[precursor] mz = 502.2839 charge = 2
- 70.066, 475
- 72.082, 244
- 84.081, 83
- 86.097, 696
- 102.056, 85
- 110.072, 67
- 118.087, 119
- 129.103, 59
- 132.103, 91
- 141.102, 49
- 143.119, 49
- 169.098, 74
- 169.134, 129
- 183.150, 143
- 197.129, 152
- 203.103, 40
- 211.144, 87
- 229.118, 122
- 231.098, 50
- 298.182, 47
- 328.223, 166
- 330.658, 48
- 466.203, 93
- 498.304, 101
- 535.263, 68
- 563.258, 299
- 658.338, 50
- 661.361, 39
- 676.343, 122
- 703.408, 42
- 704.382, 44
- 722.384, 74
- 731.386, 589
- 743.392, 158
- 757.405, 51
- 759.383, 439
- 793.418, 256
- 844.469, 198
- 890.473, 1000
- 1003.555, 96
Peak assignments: y1 +L at 132.103, y3 +PV at 328.223, y6 +EQH at 722.384, y7 +A at 793.418, y8 +P at 890.473, b2 +LP at 211.144, b6 at 676.343, b6-H2O at 658.338, a2 at 183.150, parent at 1003.555, internal PA-CO at 141.102, internal PA at 169.098, internal PV-CO at 169.134, internal PV at 197.129, internal AEQH at 466.203, internal PAEQH at 563.258, immonium P at 70.066, immonium V at 72.082, immonium L/I at 86.097, immonium E at 102.056, immonium H at 110.072
Candidates:
- LPAEQHPVL [confident, 99%]
Calculated mass: 1002.5498 Da; Mass error: +3.4 ppm; Share of listed intensity explained: 65%; Bonds covered: 5 of 8; Stretches of unproven order: E4-H6, P7-V8

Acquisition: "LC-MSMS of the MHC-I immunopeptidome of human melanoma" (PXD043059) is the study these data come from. The sample is from Homo sapiens. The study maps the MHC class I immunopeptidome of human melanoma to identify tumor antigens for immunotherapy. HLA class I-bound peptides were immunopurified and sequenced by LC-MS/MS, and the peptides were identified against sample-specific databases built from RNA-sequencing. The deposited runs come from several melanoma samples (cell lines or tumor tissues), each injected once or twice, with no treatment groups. Conditions of this sample: extract: MHC class I immunoprecipitated peptides. Prep note: protease digestion skipped. Instrument of acquisition: orbitrap.